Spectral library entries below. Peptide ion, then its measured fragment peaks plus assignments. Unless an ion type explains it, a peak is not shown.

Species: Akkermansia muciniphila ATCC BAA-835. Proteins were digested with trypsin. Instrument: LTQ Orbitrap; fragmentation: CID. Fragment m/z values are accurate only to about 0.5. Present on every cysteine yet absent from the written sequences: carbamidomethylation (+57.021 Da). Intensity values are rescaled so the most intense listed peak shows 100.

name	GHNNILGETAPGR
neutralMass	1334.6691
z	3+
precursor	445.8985
No.	m/e	Intensity	ion
1	311.16	33	y3-H2O
2	325.04	36	b6 2+
3	329.27	58	y3
4	400.23	28	y4
5	418.09	33	b8 2+
6	468.78	37	b9 2+
7	495.21	92	b10-H2O 2+
8	501.33	25	y5
9	504.20	100	b10 2+
10	536.17	42	b5
11	687.55	16	y7
12	706.41	15	b7
END
Confidence in the match: 99%

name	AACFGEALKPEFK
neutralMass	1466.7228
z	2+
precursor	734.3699
No.	m/e	Intensity	ion
1	294.11	19	y2
2	302.87	14	b3
3	501.98	7	y4-H2O
4	520.31	100	y4
5	583.33	11	y10 2+
6	618.01	16	b6-H2O
7	636.07	7	b6
8	648.26	33	y5
9	663.51	72	y11 2+
10	689.10	8	b7-H2O
11	698.87	16	y12 2+
12	707.04	27	b7
13	725.07	20	prec-H2O 2+
14	761.42	39	y6
15	802.11	13	b8-H2O
16	814.48	6	y7-H2O
17	820.22	47	b8
18	821.16	11	b8 isotope
19	832.37	43	y7
20	948.21	22	b9
21	961.41	22	y8
22	962.42	7	y8 isotope
23	1018.37	47	y9
24	1019.24	15	y9 isotope
25	1045.33	12	b10
26	1165.41	37	y10
27	1174.23	63	b11
28	1321.29	16	b12
END
Confidence in the match: 99%

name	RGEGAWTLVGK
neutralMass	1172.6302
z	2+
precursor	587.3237
No.	m/e	Intensity	ion
1	204.03	11	y2
2	471.09	3	b5
3	517.20	4	y5
4	578.14	29	prec-H2O 2+
5	657.24	13	b6
6	740.37	21	b7-H2O
7	758.33	25	b7
8	831.43	7	y8
9	843.36	3	a8
10	871.30	57	b8
11	872.24	8	b8 isotope
12	942.54	13	y9-H2O or a9
13	970.43	100	b9
14	971.32	8	b9 isotope
15	1027.48	33	b10
END
Confidence in the match: 99%

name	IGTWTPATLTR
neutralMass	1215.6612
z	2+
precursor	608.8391
No.	m/e	Intensity	ion
1	514.89	17	y9-H2O 2+
2	599.76	100	prec-H2O 2+
3	658.43	20	y6
4	659.49	3	y6 isotope
5	759.51	12	y7
6	945.57	4	y8
END
Confidence in the match: 99%

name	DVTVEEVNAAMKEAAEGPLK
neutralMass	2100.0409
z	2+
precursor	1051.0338
No.	m/e	Intensity	ion
1	397.09	10	b4-H2O or y4-NH3
2	414.24	26	y4
3	543.23	13	y5
4	614.34	15	y6
5	655.10	26	b6-H2O
6	673.22	23	b6
7	685.36	30	y7
8	754.34	19	b7-H2O
9	814.37	35	y8
10	815.48	11	y8 isotope
11	843.74	14	y16 2+
12	893.73	36	y17 2+
13	939.17	10	b9-H2O
14	940.42	13	b9-NH3
15	942.43	42	y9
16	943.73	54	y18 2+
17	957.21	43	b9
18	958.28	13	b9 isotope
19	993.41	46	y19 2+
20	1011.41	13	b10-NH3
21	1028.14	25	b10
22	1029.28	17	b10 isotope
23	1041.81	11	prec-H2O 2+
24	1073.39	49	y10
25	1074.52	20	y10 isotope
26	1144.36	69	y11
27	1145.45	40	y11 isotope
28	1159.23	22	b11
29	1215.50	49	y12
30	1216.46	25	y12 isotope
31	1312.44	20	y13-NH3
32	1329.51	100	y13
33	1330.67	86	y13 isotope
34	1416.35	24	b13
35	1417.16	13	b13 isotope
36	1428.48	45	y14
37	1429.63	29	y14 isotope
38	1487.40	18	b14
39	1488.52	14	b14 isotope
40	1557.90	47	y15
41	1558.61	27	b15
42	1559.46	16	b15 isotope
43	1669.49	12	b16-H2O or y16-NH3
44	1686.61	58	y16
45	1687.54	66	b16
46	1688.41	51	b16 isotope
END
Confidence in the match: 99%